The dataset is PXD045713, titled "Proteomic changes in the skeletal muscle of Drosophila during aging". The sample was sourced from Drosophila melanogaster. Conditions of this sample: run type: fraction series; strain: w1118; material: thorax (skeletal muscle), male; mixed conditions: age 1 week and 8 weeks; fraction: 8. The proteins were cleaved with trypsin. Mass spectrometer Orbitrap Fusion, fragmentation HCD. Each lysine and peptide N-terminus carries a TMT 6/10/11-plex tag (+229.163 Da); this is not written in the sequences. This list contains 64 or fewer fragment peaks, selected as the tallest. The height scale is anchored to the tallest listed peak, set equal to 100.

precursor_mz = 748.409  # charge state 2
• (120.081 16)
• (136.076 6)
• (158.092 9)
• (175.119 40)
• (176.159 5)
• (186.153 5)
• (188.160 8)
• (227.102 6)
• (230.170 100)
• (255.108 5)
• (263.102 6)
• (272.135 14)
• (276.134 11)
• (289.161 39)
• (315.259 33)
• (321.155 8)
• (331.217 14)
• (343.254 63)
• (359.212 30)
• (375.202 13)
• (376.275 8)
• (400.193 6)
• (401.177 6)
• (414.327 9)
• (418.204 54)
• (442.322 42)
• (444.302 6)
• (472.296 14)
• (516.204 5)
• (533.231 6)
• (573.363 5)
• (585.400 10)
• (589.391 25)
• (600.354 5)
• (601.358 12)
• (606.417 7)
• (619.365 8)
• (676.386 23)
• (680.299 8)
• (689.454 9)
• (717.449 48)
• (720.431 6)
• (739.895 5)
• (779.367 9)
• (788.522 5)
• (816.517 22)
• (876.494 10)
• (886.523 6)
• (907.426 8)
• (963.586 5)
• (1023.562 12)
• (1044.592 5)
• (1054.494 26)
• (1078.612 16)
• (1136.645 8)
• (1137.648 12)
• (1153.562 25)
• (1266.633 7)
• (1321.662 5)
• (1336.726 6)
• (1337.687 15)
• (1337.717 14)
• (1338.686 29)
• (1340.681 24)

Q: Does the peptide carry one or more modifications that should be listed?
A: No modification to report.

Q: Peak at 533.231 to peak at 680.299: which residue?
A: For a gap of 147.068, the match is phenylalanine (F), with residue mass 147.068.

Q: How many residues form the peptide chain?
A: 10 residues.

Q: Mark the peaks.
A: {"y1 +R": 175.119, "y2 +N": 289.161, "y3 +E": 418.204, "y4 +D": 533.231, "y5 +F": 680.299, "y6 +V": 779.367, "y7 +Q": 907.426, "y8 +F": 1054.494, "y9 +V": 1153.562, "b1 +L": 343.254, "b2 +V": 442.322, "b3 +F": 589.391, "b4 +Q": 717.449, "b5 +V": 816.517, "b6 +F": 963.586, "b7 +D": 1078.612, "y1-NH3": 158.092, "y2-NH3": 272.135, "y3-H2O": 400.193, "y3-NH3": 401.177, "y4-NH3": 516.204, "a1": 315.259, "a2": 414.327, "a4": 689.454, "a5": 788.522, "precursor-NH3 2+": 739.895, "FD internal": 263.102, "FQ internal": 276.134, "VFQ internal": 375.202, "F immonium": 120.081, "tag ion": 230.170}

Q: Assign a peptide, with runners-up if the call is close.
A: LVFQVFDENR
Certainty: 99%

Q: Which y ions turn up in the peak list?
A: y1, y2, y3, y4, y5, y6, y7, y8 and y9.

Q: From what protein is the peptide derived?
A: E3 ubiquitin-protein ligase Nedd-4 (Nedd4, Q9VVI3), residues 139 to 148.